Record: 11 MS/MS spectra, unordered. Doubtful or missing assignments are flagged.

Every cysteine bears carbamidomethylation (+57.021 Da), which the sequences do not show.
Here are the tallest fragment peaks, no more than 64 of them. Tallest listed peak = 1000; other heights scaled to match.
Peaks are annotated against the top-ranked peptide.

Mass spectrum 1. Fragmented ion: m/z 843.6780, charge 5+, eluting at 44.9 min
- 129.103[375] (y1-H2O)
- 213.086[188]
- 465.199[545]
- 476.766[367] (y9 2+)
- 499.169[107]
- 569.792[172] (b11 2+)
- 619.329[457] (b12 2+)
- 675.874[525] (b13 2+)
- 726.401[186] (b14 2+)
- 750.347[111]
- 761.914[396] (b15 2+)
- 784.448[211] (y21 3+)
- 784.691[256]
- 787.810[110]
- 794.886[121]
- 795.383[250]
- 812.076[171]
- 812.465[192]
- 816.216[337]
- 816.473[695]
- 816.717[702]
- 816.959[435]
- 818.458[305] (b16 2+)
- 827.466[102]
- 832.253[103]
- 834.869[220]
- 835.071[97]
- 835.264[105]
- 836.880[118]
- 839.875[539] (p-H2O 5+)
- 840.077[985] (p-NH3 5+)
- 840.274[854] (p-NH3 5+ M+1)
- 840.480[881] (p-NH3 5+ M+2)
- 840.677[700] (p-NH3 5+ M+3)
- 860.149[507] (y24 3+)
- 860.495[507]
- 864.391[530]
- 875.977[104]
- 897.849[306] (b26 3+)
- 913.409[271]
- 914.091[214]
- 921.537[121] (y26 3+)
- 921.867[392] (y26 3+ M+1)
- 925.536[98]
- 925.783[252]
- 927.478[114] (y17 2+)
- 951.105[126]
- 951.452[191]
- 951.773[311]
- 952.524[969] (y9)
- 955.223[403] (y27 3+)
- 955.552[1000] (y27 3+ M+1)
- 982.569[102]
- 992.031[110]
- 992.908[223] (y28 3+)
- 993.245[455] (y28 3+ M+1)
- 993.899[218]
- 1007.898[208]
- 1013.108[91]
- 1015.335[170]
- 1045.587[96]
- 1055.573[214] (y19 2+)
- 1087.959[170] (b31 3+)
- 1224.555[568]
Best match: ASEDLKKHGATVLTALGGILKKKGHHEAEIKPLAQSHATK isolated at M+1
Conf.: 90%
Also possible: -
Formula: C186H314N56O55

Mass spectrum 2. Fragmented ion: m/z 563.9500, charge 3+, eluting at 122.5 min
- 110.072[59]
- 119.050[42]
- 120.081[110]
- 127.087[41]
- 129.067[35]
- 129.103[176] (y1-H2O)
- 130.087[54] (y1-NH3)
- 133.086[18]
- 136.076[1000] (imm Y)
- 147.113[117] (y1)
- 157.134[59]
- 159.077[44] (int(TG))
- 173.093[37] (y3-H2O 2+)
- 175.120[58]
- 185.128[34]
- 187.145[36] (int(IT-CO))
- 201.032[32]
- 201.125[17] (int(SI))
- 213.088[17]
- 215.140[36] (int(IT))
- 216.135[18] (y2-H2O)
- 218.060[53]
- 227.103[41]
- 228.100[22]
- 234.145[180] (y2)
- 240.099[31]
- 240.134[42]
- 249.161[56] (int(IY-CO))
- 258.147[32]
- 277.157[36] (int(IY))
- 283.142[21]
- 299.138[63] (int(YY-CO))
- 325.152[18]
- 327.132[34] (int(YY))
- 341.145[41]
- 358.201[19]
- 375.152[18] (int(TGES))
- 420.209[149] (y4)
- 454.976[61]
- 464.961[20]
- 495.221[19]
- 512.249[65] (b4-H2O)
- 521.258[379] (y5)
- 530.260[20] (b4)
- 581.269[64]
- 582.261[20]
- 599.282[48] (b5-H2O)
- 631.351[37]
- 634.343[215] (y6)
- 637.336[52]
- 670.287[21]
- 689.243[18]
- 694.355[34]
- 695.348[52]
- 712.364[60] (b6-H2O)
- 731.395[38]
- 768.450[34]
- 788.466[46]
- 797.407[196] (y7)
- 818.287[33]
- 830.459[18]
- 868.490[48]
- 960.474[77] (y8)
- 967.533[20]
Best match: (carb)-ETQKSIYYITGESK
Conf.: 85%
Also possible: ETQK(carb)SIYYITGESK (15%)
Formula: C74H116N18O27

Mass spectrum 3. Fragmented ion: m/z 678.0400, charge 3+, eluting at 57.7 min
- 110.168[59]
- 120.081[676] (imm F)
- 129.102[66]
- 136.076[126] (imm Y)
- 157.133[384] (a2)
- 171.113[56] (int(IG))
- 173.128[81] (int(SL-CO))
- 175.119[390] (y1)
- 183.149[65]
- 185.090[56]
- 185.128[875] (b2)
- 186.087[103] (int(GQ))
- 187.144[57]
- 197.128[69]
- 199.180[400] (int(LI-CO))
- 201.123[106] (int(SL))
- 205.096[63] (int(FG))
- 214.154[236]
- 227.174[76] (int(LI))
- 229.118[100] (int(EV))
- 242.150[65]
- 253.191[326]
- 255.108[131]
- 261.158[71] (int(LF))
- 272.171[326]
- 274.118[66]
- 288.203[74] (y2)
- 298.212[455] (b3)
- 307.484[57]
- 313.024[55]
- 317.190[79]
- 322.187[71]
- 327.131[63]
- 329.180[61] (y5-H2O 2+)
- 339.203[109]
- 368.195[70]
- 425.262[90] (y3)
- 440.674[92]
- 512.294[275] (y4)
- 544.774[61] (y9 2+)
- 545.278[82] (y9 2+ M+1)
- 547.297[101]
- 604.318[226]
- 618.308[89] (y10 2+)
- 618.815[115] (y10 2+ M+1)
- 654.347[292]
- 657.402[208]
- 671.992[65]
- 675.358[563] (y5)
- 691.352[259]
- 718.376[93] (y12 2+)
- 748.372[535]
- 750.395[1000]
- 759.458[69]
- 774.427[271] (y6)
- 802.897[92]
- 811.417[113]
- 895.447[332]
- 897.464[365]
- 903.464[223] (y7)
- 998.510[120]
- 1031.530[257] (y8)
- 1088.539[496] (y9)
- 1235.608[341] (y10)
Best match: LALIGQSLFGQEVYSHLR isolated at M+1
Conf.: 90%
Also possible: -
Formula: C93H147N25O26

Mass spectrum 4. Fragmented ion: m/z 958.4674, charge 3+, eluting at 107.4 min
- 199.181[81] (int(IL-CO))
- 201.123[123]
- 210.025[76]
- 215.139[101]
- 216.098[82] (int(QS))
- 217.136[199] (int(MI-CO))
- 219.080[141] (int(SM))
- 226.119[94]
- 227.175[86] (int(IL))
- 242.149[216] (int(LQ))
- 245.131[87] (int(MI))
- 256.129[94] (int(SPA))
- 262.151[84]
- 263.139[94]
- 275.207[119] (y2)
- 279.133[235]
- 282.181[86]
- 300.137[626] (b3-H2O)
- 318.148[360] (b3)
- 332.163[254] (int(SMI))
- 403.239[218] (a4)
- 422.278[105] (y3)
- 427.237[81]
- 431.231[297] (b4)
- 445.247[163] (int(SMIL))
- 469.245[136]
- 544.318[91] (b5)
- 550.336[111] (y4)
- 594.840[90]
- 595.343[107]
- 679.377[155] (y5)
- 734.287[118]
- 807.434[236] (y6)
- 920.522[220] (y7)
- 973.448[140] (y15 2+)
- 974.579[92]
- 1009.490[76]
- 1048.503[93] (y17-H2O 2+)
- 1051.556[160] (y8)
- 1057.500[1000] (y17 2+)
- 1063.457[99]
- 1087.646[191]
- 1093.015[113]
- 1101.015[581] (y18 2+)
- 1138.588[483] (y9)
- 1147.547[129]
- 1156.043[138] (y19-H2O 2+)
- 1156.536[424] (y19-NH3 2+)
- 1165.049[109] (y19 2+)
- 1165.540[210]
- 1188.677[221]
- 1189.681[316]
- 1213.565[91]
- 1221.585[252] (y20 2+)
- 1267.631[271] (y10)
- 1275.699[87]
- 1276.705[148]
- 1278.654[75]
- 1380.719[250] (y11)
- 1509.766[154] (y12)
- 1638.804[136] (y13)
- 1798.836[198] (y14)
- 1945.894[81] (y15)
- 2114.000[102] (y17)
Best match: VSMILQSPAFCEELESMIQEQFKK isolated at M+1
Conf.: 90%
Also possible: -
Formula: C126H202N30O40S3

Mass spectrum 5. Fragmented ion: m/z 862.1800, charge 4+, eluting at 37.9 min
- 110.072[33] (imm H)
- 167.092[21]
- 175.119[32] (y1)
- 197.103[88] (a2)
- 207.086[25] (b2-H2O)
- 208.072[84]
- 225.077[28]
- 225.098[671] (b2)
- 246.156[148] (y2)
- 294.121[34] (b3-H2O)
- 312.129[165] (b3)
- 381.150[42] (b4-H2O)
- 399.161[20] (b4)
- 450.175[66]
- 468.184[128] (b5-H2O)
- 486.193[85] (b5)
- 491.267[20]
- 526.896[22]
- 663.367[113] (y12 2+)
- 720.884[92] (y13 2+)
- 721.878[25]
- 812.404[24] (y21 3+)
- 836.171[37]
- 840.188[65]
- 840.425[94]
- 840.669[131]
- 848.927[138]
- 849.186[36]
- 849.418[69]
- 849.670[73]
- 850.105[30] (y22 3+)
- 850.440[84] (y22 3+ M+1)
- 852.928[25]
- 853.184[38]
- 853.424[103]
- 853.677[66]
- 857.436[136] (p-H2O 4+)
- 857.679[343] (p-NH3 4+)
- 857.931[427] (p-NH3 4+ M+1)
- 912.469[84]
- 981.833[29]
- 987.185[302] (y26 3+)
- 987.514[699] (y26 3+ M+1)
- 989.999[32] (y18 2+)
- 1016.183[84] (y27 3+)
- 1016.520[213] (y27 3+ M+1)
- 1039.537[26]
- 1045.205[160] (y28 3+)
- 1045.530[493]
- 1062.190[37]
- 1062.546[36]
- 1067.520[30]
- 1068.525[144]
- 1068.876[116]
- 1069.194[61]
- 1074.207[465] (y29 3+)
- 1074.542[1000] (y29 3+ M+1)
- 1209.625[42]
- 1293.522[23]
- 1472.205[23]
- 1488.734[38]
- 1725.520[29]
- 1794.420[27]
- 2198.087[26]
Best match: SHSSSPQSVLWNRPQPSEDRLPSQQGLAEAR isolated at M+1
Conf.: 70%
Also possible: SHSSSPQSVLWN(deam)RPQPSEDRLPSQQGLAEAR (10%); SHSSSPQ(deam)SVLWNRPQPSEDRLPSQQGLAEAR (10%)

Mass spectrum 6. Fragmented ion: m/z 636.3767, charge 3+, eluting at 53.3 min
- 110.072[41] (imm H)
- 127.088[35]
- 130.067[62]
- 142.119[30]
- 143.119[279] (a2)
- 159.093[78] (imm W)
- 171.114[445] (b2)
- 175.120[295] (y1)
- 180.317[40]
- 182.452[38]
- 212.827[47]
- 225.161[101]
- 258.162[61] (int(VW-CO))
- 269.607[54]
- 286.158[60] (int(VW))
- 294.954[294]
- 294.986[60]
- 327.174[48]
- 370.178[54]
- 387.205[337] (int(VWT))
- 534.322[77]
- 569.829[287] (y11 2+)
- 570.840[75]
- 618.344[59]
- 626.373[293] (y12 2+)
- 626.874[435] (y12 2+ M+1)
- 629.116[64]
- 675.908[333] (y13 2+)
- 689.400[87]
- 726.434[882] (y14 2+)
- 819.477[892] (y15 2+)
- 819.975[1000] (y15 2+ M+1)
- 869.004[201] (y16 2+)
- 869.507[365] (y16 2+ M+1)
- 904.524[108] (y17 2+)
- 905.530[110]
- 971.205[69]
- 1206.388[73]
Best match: VAVWTVLAAGRVALSTHR
Conf.: 90%
Also possible: -
Formula: C86H143N27O22

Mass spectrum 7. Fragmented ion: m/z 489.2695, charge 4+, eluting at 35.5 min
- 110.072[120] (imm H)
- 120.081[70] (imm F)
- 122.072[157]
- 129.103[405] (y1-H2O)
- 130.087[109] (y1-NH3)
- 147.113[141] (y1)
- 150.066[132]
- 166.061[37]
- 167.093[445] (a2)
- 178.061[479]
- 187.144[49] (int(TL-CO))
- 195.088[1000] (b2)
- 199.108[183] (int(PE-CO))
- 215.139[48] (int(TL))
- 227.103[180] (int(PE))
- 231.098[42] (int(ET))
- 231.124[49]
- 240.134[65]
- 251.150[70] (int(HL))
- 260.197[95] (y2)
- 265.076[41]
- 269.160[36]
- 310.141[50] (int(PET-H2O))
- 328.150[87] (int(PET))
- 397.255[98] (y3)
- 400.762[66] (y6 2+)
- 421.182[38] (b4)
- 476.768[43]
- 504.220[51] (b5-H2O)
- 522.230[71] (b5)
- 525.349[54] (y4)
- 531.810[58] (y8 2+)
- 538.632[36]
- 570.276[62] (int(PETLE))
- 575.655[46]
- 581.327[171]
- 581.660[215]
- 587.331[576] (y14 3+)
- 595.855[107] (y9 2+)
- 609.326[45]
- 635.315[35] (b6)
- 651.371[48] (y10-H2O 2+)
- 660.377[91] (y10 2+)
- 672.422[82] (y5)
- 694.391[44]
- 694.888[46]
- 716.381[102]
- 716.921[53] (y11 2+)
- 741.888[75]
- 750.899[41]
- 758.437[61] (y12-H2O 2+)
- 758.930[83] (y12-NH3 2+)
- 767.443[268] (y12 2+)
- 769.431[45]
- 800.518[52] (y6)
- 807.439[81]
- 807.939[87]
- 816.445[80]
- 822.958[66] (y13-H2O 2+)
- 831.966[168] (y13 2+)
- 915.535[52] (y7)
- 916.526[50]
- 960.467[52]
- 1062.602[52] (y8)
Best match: GHPETLEKFDKFKHLK
Conf.: 99%
Also possible: -
Formula: C91H140N24O24

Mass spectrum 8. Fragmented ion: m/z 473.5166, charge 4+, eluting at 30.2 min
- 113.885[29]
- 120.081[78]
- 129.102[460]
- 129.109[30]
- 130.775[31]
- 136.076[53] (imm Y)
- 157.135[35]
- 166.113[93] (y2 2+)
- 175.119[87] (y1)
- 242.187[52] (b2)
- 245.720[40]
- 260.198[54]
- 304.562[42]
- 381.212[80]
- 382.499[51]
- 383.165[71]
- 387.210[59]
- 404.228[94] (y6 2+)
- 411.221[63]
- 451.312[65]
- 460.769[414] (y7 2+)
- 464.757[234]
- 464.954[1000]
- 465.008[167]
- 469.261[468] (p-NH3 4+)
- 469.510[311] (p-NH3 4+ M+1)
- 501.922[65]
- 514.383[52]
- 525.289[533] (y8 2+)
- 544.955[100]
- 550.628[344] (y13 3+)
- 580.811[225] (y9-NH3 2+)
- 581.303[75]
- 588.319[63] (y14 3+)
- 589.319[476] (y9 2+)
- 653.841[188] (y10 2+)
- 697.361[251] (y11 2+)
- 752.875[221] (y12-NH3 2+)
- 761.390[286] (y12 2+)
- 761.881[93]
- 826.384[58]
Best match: KIKQSEQELAYLERR
Conf.: 99%
Also possible: -
Formula: C82H139N25O26

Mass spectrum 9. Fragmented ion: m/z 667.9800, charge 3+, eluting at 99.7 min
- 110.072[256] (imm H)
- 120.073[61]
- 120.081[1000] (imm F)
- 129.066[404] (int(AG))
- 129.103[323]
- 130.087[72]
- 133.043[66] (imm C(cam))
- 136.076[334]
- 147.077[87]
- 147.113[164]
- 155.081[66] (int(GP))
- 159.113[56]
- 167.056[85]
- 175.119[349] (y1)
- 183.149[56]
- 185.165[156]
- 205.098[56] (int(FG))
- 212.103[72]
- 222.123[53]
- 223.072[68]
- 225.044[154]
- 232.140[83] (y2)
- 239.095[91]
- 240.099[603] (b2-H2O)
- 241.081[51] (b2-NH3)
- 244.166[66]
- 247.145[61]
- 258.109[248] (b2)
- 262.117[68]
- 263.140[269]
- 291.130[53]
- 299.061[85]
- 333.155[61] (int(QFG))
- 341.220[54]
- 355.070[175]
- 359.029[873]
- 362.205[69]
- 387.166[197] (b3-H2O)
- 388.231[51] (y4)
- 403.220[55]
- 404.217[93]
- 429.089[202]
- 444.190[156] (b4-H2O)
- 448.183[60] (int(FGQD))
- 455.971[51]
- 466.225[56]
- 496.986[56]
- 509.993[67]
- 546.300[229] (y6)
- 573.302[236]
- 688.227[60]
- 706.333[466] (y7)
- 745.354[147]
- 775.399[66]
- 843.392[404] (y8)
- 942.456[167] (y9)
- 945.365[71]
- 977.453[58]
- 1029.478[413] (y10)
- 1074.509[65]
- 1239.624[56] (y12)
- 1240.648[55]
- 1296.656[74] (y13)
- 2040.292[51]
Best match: EQFGQDGPISVHCSAGVGR isolated at M+1
Conf.: 90%
Also possible: -
Formula: C83H129N27O29S

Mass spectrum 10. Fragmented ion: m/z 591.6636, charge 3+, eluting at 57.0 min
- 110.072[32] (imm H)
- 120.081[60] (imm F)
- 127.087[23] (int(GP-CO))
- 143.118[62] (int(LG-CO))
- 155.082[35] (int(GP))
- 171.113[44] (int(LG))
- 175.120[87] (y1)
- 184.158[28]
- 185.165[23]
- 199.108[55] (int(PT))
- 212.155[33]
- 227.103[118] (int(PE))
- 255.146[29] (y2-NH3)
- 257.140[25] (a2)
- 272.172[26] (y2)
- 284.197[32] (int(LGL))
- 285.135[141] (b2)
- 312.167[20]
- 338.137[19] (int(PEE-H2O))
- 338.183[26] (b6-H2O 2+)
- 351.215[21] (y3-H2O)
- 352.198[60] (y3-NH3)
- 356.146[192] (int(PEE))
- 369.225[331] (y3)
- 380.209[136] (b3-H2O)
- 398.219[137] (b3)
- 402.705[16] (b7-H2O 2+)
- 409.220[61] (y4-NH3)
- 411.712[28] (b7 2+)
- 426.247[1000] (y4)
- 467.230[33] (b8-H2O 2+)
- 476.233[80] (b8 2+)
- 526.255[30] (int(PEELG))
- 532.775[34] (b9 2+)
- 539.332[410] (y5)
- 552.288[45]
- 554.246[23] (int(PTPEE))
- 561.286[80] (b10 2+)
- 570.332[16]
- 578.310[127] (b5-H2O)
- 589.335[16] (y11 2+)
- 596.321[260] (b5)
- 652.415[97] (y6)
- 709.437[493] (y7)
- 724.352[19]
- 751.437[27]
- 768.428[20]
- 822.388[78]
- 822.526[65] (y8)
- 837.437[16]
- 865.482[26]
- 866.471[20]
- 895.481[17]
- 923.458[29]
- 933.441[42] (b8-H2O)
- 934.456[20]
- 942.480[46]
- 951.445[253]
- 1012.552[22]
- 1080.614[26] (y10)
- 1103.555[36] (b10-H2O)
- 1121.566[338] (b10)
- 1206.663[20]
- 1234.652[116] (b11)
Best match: HFLPTPEELGLLGPPR
Conf.: 99%
Also possible: -
Formula: C83H129N21O22

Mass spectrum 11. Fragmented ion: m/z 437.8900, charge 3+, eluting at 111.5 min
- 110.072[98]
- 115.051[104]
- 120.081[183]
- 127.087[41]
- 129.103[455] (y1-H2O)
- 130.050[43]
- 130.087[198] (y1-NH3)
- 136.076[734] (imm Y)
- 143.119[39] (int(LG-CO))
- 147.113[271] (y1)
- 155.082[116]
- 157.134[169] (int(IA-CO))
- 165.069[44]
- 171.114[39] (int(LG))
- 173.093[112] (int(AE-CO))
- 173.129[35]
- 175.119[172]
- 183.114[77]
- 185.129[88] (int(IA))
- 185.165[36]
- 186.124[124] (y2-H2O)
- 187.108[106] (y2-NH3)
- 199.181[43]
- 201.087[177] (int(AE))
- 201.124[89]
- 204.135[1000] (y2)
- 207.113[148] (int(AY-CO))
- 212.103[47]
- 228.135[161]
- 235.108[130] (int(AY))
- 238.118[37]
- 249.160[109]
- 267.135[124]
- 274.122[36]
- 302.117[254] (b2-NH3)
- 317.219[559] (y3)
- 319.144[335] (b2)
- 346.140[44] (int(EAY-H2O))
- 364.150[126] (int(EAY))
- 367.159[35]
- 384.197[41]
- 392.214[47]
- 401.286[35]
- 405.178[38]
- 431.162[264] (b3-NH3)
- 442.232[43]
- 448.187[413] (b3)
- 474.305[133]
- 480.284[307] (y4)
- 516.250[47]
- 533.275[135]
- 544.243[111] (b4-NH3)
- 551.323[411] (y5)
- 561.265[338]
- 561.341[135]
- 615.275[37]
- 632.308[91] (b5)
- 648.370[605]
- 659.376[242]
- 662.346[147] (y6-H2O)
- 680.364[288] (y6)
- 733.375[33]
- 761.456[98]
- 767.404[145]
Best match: (carb)-M(ox)KEIAEAYLGK
Conf.: 90%
Also possible: -
Formula: C57H94N14O19S

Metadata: The sample under study is from Homo sapiens. Digestion enzyme: trypsin. The peptide ions were fragmented by HCD.